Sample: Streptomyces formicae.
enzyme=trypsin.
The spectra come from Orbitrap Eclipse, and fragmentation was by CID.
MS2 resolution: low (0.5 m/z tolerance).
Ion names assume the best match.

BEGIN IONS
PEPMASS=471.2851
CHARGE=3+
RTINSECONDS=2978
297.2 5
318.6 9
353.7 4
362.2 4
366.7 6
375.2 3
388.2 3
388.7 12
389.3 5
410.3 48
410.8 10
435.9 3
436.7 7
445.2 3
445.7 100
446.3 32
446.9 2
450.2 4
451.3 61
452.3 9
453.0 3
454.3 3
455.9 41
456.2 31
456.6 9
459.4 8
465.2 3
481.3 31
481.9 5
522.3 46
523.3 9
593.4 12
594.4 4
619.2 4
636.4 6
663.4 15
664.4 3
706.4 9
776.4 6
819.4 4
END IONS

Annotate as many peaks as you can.
451.3 (y1 +K[+304.2071]); 522.3 (y2 +A); 593.4 (y3 +A); 297.2 (y3++); 819.4 (b5); 410.3 (b5++); 445.7 (b6++ +A); 481.3 (b7++ +A); 436.7 (b6-H2O++); 706.4 (y4 or b4); 452.3 (y1 iso1); 523.3 (y2 iso1); 594.4 (y3 iso1)

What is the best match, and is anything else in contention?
{"[+304.2071]-AQSDLAAK[+304.2071]": "99%"}